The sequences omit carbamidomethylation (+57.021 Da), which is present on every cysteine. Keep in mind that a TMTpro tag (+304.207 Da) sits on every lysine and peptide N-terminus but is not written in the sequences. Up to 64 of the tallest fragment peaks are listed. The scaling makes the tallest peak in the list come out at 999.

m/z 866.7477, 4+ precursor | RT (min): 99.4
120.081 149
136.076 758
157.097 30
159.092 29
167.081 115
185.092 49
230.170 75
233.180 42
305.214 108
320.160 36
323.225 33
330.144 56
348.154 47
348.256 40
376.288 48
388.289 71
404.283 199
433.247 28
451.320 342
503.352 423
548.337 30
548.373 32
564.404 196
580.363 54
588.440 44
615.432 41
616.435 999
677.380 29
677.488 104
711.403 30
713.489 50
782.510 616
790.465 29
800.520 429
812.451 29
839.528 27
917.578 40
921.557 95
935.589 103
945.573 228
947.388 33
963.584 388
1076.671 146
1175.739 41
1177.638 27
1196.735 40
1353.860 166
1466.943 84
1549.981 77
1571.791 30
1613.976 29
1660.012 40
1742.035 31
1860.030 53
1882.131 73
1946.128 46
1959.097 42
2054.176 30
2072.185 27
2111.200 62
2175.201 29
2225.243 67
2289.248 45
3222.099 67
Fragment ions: 451.320 y(1), 564.404 y(2), 677.488 y(3), 921.557 y(5), 1353.860 y(6), 1466.943 y(7), 1613.976 y(8), 1742.035 y(9), 1946.128 y(11), 2175.201 y(14), 2289.248 y(15), 404.283 b(1), 503.352 b(2), 616.435 b(3), 713.489 b(4), 800.520 b(5), 963.584 b(6), 1076.671 b(7), 1175.739 b(8), 1549.981 y(8)-CH4SO, 1882.131 y(11)-CH4SO, 2054.176 y(13)-CH4SO, 2111.200 y(14)-CH4SO, 2225.243 y(15)-CH4SO, 782.510 b(5)-H2O, 945.573 b(6)-H2O, 376.288 a(1), 588.440 a(3), 935.589 a(6), 157.097 int(PS-CO), 167.081 int(PS-H2O), 185.092 int(PS), 330.144 int(PSY-H2O), 348.154 int(PSY), 548.337 int(KD), 677.380 int(KDE), 790.465 int(IKDE), 120.081 Imm-F, 136.076 Imm-Y, 305.214 whole tag
Matches: {"VVLPSYLVNGGDGFQM(ox)IKDELLK": 0.99}
Mods: oxidation on M16 | Molecular formula: C140[13C]21H262N30[15N]6O44S | Monoisotopic mass: 3462.9618 Da | Precursor mass error: -0.0 ppm | Backbone bonds with an ion: 18 of 22 | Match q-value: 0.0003 | Organism: Rattus norvegicus | Neutral mass: 3462.962 Da | Residues whose order the peaks leave open: G10-D12, G13-F14, D19-E20

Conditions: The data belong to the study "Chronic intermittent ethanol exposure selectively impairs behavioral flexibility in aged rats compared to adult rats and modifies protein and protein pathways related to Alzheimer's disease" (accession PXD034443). Species sampled: Rattus norvegicus. Peptides were produced with trypsin as the protease. Spectra were acquired on Q Exactive HF.